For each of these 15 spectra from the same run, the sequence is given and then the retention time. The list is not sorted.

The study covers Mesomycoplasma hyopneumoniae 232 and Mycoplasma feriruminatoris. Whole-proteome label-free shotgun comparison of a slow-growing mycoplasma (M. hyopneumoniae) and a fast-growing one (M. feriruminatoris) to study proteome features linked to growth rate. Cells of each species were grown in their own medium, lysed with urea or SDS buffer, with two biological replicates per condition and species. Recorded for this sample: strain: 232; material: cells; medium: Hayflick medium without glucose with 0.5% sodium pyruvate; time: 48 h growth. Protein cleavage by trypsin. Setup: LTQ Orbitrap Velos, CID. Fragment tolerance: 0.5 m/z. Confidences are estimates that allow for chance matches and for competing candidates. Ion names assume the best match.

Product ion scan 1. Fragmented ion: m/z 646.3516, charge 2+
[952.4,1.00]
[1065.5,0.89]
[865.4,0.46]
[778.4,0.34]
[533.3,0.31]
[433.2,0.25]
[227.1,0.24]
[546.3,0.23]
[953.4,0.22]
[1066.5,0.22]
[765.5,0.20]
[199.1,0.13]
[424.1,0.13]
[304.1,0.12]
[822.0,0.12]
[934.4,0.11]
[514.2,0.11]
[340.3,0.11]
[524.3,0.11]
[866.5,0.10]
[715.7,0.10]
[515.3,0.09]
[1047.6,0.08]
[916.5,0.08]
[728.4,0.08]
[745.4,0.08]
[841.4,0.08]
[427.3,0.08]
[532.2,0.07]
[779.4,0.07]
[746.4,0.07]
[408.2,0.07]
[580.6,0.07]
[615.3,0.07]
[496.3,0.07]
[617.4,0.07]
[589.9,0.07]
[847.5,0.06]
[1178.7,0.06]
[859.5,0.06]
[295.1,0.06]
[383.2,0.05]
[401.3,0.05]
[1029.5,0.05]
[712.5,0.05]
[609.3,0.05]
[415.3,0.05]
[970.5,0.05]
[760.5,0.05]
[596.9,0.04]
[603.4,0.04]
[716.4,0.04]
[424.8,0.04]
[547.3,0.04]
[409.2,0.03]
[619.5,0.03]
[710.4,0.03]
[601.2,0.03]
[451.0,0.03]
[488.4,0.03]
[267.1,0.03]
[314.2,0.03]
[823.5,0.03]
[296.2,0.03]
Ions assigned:
y(2) 304.1
y(3) 433.2
y(4) 546.3
y(6) 778.4
y(7) 865.4
y(8) 952.4
y(9) 1065.5
y(9)^2 533.3
y(10) 1178.7
y(10)^2 589.9
b(2) 227.1
b(3) 340.3
b(4) 427.3
b(5) 514.2
b(7) 746.4
b(8) 859.5
y(3)-H2O 415.3
y(7)-H2O^2 424.1
y(8)-H2O 934.4
y(9)-H2O 1047.6
y(9)-H2O^2 524.3
b(5)-H2O 496.3
b(7)-H2O 728.4
b(8)-H2O 841.4
b(9)-H2O 970.5
a(2) 199.1
a(6) 617.4
y(4) M+1 547.3
y(6) M+1 779.4
y(7) M+1 866.5
y(8) M+1 953.4
y(9) M+1 1066.5
What it could be:
- ILISSMTIEER: secure
Eluted at 70.7 min

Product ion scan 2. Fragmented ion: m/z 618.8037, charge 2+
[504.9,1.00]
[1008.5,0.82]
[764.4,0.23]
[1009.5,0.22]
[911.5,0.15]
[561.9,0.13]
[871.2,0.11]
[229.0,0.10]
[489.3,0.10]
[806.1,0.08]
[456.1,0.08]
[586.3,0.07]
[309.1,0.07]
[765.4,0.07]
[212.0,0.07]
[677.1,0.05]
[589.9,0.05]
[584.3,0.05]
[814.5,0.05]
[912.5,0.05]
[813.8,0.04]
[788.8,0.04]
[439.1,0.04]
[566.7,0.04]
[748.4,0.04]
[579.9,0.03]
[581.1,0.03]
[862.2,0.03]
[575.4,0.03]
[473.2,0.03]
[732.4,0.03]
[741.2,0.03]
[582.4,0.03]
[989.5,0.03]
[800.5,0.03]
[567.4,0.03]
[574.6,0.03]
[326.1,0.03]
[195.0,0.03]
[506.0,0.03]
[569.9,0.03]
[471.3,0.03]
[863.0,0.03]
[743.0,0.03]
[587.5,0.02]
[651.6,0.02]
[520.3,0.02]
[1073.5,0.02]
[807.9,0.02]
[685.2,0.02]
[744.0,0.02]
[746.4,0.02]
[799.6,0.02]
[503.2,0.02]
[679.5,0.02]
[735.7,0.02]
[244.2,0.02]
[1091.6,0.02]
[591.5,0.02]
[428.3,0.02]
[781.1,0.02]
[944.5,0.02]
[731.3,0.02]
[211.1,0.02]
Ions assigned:
y(4) 489.3
y(6) 764.4
y(7) 911.5
y(8) 1008.5
y(8)^2 504.9
y(9)^2 561.9
b(2) 229.0
b(3) 326.1
b(4) 473.2
b(6) 748.4
y(4)-H2O 471.3
y(6)-H2O 746.4
b(2)-H2O 211.1
b(2)-NH3 212.0
b(3)-NH3 309.1
b(6)-NH3 731.3
b(9)-NH3 1073.5
y(6) M+1 765.4
y(7) M+1 912.5
y(8) M+1 1009.5
What it could be:
- NNPFFQNVEK: secure
Eluted at 63.5 min

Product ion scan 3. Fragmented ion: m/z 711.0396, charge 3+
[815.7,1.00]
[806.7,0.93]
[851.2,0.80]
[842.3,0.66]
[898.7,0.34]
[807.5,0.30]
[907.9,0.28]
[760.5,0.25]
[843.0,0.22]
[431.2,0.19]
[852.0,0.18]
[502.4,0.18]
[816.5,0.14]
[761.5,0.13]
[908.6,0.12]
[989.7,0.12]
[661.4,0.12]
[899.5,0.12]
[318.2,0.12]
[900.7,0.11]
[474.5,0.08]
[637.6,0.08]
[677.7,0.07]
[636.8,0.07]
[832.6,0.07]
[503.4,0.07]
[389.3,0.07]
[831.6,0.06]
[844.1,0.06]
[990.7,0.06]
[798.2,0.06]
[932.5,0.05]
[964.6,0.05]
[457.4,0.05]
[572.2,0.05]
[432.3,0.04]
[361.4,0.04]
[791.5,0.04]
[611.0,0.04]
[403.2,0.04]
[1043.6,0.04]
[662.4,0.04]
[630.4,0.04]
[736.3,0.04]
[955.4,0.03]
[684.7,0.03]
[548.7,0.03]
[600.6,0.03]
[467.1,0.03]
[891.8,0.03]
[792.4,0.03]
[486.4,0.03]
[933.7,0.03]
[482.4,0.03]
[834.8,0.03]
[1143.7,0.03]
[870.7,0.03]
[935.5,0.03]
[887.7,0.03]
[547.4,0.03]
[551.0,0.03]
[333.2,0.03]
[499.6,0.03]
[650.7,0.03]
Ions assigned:
y(3) 333.2
y(5) 547.4
y(6) 661.4
y(7) 760.5
y(8) 831.6
y(9) 932.5
y(10) 989.7
y(17)^2 815.7
y(18)^2 851.2
y(19)^2 907.9
b(3) 318.2
b(4) 431.2
b(5) 502.4
b(9) 899.5
b(11) 1043.6
b(20)^2 935.5
y(19)-H2O^2 898.7
b(4) M+1 432.3
b(5) M+1 503.4
y(6) M+1 662.4
y(7) M+1 761.5
y(9) M+1 933.7
y(10) M+1 990.7
What it could be:
- GFIIAPENGSGVGTAVNTIADK: secure
Eluted at 81.3 min

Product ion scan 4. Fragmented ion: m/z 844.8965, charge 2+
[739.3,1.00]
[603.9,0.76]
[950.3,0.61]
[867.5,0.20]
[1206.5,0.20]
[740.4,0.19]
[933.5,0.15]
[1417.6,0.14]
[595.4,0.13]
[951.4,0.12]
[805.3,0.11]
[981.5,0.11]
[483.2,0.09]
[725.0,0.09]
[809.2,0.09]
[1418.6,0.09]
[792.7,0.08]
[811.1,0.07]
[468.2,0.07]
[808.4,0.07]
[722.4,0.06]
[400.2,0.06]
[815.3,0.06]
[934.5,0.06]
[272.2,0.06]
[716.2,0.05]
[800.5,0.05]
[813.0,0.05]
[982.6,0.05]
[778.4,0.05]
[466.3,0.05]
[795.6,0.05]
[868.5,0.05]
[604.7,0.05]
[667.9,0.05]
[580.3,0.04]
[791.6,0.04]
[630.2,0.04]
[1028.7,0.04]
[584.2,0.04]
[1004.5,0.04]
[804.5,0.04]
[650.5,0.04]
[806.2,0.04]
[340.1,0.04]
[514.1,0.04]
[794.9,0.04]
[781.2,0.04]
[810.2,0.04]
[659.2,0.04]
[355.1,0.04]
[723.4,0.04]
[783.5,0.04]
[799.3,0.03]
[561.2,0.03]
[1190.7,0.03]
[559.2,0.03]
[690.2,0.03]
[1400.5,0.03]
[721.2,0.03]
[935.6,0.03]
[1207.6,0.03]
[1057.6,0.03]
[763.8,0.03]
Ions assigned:
y(2) 272.2
y(3) 400.2
y(4) 514.1
y(6) 739.3
y(7) 867.5
y(8) 981.5
y(10) 1206.5
y(10)^2 603.9
y(11)^2 667.9
y(12)^2 725.0
b(3) 355.1
b(4) 483.2
b(5) 580.3
b(8) 950.3
b(12) 1417.6
b(6)-H2O 690.2
b(7)-NH3 805.3
b(8)-NH3 933.5
b(12)-NH3 1400.5
y(6) M+1 740.4
b(7)-NH3 M+1 806.2
y(7) M+1 868.5
b(8)-NH3 M+1 934.5
b(8) M+1 951.4
y(8) M+1 982.6
y(10) M+1 1207.6
b(12) M+1 1418.6
What it could be:
- (pyro)-QENQPQNQPQNQPR: probable
Eluted at 25.7 min

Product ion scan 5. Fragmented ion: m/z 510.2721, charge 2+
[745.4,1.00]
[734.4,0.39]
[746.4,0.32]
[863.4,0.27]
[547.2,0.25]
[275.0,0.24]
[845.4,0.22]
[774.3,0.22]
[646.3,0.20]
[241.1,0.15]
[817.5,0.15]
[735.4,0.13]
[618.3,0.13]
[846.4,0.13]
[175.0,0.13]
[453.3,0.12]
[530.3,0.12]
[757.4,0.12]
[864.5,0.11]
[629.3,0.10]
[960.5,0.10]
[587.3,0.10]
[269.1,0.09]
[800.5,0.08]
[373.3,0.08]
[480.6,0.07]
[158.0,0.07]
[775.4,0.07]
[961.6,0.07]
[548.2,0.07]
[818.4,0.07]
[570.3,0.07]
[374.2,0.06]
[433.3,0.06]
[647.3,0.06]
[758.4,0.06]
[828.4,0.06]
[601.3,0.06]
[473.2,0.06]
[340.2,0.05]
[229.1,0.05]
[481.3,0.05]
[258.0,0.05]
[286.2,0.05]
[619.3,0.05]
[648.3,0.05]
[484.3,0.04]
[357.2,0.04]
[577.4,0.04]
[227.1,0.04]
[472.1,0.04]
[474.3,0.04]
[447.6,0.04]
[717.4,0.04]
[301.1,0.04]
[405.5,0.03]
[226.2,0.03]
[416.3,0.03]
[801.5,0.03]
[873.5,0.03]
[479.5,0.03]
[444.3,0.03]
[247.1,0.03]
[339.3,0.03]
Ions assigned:
y(1) 175.0
y(3) 374.2
y(4) 473.2
y(5) 587.3
y(6) 734.4
y(7) 863.4
b(2) 286.2
b(3) 433.3
b(4) 547.2
b(5) 646.3
b(6) 774.3
b(7) 845.4
y(1)-NH3 158.0
y(2)-NH3 229.1
y(3)-NH3 357.2
y(5)-NH3 570.3
y(6)-NH3 717.4
b(2)-NH3 269.1
b(5)-NH3 629.3
b(6)-NH3 757.4
b(7)-NH3 828.4
a(2) 258.0
a(5) 618.3
b(4) M+1 548.2
b(5) M+1 647.3
y(6) M+1 735.4
b(6)-NH3 M+1 758.4
b(6) M+1 775.4
y(7) M+1 864.5
What it could be:
- REFNVQAR: secure
Eluted at 28.2 min

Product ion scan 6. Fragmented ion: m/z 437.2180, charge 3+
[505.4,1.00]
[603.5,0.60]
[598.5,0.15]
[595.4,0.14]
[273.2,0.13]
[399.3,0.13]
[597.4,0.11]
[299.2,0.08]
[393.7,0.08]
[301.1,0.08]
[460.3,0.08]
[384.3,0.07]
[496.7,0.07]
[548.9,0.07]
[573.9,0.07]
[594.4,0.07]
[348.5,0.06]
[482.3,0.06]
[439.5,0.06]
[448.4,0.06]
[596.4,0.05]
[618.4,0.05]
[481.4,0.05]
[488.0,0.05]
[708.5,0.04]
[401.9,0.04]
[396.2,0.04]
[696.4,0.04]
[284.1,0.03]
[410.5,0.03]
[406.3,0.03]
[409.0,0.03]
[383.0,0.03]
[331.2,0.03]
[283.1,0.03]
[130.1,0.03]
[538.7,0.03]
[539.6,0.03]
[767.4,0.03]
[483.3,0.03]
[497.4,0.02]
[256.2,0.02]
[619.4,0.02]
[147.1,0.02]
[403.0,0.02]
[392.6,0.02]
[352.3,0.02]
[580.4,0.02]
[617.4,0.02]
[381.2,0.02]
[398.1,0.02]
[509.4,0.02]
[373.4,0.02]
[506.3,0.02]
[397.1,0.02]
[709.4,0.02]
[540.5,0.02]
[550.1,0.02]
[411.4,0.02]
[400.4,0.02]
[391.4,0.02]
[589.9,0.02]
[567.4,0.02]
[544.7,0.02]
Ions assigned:
y(3) 331.2
y(4) 460.3
y(5) 597.4
y(7) 767.4
y(7)^2 384.3
y(8)^2 448.4
y(9)^2 505.4
y(10)^2 598.5
y(10)^3 399.3
b(2) 301.1
b(2)-H2O 283.1
a(2) 273.2
What it could be:
- NWNQAVHEGVR: secure
Eluted at 41.5 min

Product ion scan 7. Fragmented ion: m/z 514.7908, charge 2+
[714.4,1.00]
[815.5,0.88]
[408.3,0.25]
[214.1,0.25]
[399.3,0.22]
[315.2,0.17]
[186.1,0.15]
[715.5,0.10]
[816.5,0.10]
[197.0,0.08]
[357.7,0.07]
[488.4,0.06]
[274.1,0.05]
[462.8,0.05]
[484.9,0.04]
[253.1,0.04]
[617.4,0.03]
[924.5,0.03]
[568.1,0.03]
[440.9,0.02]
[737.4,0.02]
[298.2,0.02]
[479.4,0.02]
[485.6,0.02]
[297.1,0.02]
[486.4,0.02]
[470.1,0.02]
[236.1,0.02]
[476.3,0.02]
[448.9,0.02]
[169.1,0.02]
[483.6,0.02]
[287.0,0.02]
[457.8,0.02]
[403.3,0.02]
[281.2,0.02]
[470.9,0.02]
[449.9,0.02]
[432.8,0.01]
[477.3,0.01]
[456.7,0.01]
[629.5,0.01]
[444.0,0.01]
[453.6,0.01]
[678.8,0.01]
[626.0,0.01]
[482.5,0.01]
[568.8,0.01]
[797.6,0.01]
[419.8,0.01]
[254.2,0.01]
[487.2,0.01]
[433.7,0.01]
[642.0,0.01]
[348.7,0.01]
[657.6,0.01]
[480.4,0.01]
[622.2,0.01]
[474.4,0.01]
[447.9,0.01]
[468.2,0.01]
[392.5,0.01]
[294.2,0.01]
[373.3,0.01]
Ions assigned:
y(2) 274.1
y(4)^2 253.1
y(5) 617.4
y(6) 714.4
y(6)^2 357.7
y(7) 815.5
y(7)^2 408.3
b(2) 214.1
b(3) 315.2
y(7)-H2O^2 399.3
b(2)-NH3 197.0
b(3)-H2O 297.1
b(3)-NH3 298.2
b(7)-H2O 737.4
a(2) 186.1
y(6) M+1 715.5
y(7) M+1 816.5
What it could be:
- NVTPLTEVR: secure
Eluted at 48.2 min

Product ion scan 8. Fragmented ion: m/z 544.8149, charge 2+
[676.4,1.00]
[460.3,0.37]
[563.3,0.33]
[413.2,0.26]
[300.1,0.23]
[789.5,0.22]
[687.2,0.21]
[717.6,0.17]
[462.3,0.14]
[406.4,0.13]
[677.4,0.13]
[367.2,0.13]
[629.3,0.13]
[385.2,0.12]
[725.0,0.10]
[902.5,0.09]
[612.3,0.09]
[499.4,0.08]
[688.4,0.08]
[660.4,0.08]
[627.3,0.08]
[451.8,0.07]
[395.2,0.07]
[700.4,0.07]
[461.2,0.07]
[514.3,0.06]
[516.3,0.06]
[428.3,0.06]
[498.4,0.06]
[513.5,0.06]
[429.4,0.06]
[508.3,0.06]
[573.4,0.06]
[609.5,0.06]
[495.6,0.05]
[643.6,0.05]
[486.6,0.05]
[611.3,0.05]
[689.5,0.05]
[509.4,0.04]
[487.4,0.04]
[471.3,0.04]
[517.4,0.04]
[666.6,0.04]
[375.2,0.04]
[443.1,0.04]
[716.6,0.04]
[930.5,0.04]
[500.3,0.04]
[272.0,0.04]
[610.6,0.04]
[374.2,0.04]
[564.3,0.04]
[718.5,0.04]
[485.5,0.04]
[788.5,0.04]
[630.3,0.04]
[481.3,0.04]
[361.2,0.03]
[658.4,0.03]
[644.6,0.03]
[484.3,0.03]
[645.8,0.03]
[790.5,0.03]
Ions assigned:
y(3) 375.2
y(4) 462.3
y(5) 563.3
y(6) 676.4
y(7) 789.5
y(8) 902.5
b(3) 300.1
b(4) 413.2
b(6) 627.3
y(6)-H2O 658.4
b(5)-H2O 508.3
a(4) 385.2
a(5) 498.4
y(5) M+1 564.3
y(6) M+1 677.4
y(7) M+1 790.5
What it could be:
- ADLIITSDLK: secure
Eluted at 68.2 min

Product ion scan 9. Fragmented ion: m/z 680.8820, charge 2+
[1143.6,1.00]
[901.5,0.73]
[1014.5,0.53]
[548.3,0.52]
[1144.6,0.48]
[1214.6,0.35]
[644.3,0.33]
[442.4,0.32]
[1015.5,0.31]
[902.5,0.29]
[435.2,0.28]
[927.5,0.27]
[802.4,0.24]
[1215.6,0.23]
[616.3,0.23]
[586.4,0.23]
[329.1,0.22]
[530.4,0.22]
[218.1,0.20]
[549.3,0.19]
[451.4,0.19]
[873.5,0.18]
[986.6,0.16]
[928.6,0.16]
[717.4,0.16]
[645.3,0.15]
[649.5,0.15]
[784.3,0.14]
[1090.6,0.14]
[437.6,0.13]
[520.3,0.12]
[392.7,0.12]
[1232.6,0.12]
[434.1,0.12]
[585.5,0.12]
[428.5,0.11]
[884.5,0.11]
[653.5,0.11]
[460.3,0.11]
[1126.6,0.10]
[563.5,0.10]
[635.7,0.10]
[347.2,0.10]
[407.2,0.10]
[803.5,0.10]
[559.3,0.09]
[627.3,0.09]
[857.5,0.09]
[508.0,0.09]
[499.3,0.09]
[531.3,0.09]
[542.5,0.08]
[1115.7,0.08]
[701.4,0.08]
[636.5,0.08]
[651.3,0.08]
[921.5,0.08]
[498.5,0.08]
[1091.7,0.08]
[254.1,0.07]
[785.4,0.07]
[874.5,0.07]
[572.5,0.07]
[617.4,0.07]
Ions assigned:
y(2) 218.1
y(3) 347.2
y(4) 460.3
y(5) 559.3
y(7) 717.4
y(9) 927.5
y(10) 1090.6
b(3) 434.1
b(4) 531.3
b(5) 644.3
b(6) 701.4
b(7) 802.4
b(8) 901.5
b(8)^2 451.4
b(9) 1014.5
b(10) 1143.6
b(10)^2 572.5
b(11) 1214.6
y(3)-H2O 329.1
b(2)-NH3 254.1
b(5)-NH3 627.3
b(7)-H2O 784.3
b(8)-NH3 884.5
b(10)-NH3 1126.6
a(5) 616.3
a(8) 873.5
a(9) 986.6
b(5) M+1 645.3
b(7) M+1 803.5
b(8) M+1 902.5
y(9) M+1 928.6
b(9) M+1 1015.5
y(10) M+1 1091.7
b(10) M+1 1144.6
b(11) M+1 1215.6
What it could be:
- NRYPIGTVIEAK: secure
Eluted at 52.2 min

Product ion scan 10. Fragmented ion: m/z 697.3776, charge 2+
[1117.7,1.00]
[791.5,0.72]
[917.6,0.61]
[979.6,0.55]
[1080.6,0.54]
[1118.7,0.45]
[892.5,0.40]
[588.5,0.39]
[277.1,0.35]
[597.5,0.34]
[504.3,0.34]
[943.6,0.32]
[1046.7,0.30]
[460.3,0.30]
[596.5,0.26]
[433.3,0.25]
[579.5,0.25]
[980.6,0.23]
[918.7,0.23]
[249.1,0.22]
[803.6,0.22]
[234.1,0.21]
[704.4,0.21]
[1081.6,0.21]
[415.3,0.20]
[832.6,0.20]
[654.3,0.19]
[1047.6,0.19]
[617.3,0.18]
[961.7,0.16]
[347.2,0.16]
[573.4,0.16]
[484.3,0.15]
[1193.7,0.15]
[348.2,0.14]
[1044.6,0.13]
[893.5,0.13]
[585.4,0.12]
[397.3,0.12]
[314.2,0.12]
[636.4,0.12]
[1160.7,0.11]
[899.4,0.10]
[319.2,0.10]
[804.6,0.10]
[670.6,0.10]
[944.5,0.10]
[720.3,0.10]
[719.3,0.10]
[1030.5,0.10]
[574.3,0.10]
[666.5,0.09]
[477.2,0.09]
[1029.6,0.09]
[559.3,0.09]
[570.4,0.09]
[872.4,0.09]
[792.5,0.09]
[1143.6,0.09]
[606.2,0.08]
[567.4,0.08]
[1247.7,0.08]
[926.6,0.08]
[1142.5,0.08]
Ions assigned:
y(3) 319.2
y(4) 433.3
y(5) 504.3
y(6) 617.3
y(7) 704.4
y(8) 791.5
y(9) 892.5
y(10) 979.6
y(11) 1080.6
y(12) 1193.7
y(12)^2 597.5
b(3) 314.2
b(4) 415.3
b(10) 961.7
b(13) 1247.7
y(12)-H2O^2 588.5
b(4)-H2O 397.3
b(5)-H2O 484.3
b(6)-H2O 585.4
b(10)-H2O 943.6
y(8) M+1 792.5
y(9) M+1 893.5
b(10)-H2O M+1 944.5
y(10) M+1 980.6
y(11) M+1 1081.6
What it could be:
- SLLTSTSSLANATK: secure
Eluted at 64.2 min

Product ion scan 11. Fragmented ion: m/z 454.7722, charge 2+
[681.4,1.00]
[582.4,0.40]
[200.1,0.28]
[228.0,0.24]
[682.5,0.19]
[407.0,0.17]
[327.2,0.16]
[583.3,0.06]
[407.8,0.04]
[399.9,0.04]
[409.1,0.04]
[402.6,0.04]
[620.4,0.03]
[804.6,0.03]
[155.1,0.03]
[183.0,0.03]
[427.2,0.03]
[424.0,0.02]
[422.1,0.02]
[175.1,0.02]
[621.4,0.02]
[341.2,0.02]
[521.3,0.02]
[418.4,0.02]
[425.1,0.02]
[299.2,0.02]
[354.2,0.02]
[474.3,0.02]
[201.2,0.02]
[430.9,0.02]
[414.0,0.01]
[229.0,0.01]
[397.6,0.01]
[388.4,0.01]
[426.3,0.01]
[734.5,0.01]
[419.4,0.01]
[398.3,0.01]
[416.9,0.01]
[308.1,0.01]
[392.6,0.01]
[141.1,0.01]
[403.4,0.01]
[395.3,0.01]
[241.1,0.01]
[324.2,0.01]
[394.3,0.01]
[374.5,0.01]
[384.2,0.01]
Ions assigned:
y(1) 175.1
y(4) 582.4
y(5) 681.4
y(5)^2 341.2
b(2) 228.0
b(3) 327.2
a(2) 200.1
y(4) M+1 583.3
y(5) M+1 682.5
What it could be:
- NIVFFIR: secure
Eluted at 86.3 min

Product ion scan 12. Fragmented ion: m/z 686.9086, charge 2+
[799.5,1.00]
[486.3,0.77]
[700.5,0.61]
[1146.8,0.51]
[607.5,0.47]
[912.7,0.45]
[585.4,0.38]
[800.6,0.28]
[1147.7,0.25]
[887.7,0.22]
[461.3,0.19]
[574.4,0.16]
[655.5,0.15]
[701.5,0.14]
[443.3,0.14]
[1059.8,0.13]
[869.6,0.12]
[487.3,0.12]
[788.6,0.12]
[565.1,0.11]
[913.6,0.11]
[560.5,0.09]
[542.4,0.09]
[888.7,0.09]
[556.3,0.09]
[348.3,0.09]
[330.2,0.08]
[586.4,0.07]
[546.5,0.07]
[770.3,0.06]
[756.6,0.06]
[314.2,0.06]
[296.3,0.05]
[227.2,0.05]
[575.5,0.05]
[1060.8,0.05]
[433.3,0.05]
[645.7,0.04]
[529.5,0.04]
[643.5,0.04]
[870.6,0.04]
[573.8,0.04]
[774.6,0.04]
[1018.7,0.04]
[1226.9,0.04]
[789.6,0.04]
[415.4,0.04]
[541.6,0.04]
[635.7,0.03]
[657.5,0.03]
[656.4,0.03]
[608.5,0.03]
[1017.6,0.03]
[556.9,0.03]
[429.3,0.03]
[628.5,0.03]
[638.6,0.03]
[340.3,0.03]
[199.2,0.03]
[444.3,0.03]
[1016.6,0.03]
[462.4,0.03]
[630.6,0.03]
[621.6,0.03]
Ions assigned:
y(4) 486.3
y(5) 585.4
y(6) 700.5
y(7) 799.5
y(8) 912.7
y(9) 1059.8
y(10) 1146.8
y(11)^2 630.6
b(2) 227.2
b(3) 314.2
b(4) 461.3
b(5) 574.4
b(7) 788.6
b(8) 887.7
b(11) 1226.9
y(10)-H2O^2 565.1
b(3)-H2O 296.3
b(4)-H2O 443.3
b(5)-H2O 556.3
b(6)-H2O 655.5
b(8)-H2O 869.6
a(2) 199.2
a(4) 433.3
a(5) 546.5
b(4) M+1 462.4
y(4) M+1 487.3
b(5) M+1 575.5
y(5) M+1 586.4
b(6)-H2O M+1 656.4
y(6) M+1 701.5
b(7) M+1 789.6
y(7) M+1 800.6
b(8)-H2O M+1 870.6
b(8) M+1 888.7
y(8) M+1 913.6
y(9) M+1 1060.8
y(10) M+1 1147.7
What it could be:
- ILSFLVDVPIEK: secure
Eluted at 98.5 min

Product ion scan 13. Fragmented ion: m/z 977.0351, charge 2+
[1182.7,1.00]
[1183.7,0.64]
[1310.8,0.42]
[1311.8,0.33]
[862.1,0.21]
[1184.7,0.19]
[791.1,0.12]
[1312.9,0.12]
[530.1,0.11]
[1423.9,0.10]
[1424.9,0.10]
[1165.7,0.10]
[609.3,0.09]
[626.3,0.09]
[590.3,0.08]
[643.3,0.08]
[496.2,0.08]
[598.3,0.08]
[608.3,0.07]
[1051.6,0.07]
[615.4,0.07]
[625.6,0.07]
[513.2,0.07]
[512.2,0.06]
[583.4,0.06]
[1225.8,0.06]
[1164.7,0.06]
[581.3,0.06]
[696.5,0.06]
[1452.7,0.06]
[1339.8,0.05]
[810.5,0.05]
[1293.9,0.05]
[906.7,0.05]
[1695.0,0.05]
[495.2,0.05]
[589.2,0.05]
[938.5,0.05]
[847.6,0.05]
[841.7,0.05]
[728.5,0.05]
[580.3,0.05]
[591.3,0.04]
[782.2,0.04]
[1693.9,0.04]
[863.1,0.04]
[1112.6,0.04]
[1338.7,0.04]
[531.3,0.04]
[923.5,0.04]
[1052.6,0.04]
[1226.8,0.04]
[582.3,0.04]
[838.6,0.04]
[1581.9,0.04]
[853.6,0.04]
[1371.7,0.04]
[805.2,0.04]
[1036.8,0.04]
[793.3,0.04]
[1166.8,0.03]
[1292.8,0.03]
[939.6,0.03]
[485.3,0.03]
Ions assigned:
y(6) 728.5
y(7) 841.7
y(10) 1182.7
y(11) 1310.8
y(12) 1423.9
y(15)^2 862.1
b(5) 530.1
b(6) 643.3
b(10) 1112.6
b(12) 1338.7
b(13) 1452.7
b(14)^2 791.1
b(15) 1693.9
y(5)-NH3 598.3
y(10)-H2O 1164.7
y(10)-NH3 1165.7
y(11)-H2O 1292.8
b(5)-H2O 512.2
b(5)-NH3 513.2
b(6)-NH3 626.3
b(5) M+1 531.3
y(10)-NH3 M+1 1166.8
y(10) M+1 1183.7
y(11) M+1 1311.8
y(12) M+1 1424.9
b(15) M+1 1695.0
What it could be:
- TENNAIKPDEILNQILK: secure
Eluted at 93.2 min

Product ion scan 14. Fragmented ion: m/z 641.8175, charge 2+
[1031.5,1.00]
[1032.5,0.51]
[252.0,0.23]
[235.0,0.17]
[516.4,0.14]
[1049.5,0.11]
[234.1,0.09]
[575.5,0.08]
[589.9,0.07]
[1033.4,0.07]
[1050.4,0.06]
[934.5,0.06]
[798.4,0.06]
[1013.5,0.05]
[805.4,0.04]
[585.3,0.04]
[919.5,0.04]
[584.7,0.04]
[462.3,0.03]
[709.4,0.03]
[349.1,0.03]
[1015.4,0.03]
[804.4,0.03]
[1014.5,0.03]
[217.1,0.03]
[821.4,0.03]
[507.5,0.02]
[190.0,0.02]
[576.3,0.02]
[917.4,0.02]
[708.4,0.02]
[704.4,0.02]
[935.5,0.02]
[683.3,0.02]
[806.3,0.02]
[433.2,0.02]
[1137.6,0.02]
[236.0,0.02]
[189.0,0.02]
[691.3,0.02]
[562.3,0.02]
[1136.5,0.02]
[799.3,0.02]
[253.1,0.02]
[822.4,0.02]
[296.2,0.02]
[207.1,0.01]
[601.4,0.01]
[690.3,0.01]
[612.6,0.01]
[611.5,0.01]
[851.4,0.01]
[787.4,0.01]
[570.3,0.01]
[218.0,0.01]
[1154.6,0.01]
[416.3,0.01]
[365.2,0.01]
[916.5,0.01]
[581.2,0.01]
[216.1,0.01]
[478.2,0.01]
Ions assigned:
y(4) 462.3
y(5) 575.5
y(7) 805.4
y(9) 1031.5
y(9)^2 516.4
y(10)^2 584.7
b(2) 252.0
b(6) 708.4
b(7) 821.4
b(9) 1049.5
b(10) 1136.5
y(2)-NH3 217.1
y(9)-H2O 1013.5
b(2)-NH3 235.0
b(7)-NH3 804.4
b(2)-H2O or y(2) 234.1
y(5) M+1 576.3
y(7) M+1 806.3
b(7) M+1 822.4
y(9) M+1 1032.5
b(9) M+1 1050.4
What it could be:
- NHPETEILDSK: secure
Eluted at 37.4 min

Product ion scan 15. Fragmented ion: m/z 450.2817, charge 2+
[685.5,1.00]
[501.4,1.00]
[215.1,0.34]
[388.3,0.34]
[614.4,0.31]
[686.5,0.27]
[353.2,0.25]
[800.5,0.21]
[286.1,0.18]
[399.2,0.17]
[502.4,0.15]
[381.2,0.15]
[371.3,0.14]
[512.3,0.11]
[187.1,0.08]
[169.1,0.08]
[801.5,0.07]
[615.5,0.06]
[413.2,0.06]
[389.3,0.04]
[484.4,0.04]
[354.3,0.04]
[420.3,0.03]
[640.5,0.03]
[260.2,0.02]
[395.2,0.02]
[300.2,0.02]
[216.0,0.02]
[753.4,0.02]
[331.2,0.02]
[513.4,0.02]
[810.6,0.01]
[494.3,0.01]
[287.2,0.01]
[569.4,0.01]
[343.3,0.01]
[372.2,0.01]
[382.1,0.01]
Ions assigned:
y(2) 260.2
y(3) 331.2
y(4) 388.3
y(5) 501.4
y(6) 614.4
y(7) 685.5
y(8) 800.5
b(2) 215.1
b(3) 286.1
b(4) 399.2
b(5) 512.3
b(6) 569.4
b(7) 640.5
b(8) 753.4
b(4)-H2O 381.2
b(5)-H2O 494.3
a(2) 187.1
y(4)-NH3 or a(4) 371.3
b(4)-H2O M+1 382.1
y(4) M+1 389.3
y(5) M+1 502.4
b(5) M+1 513.4
y(6) M+1 615.5
y(7) M+1 686.5
y(8) M+1 801.5
What it could be:
- VDAILGALK: secure
Eluted at 68.2 min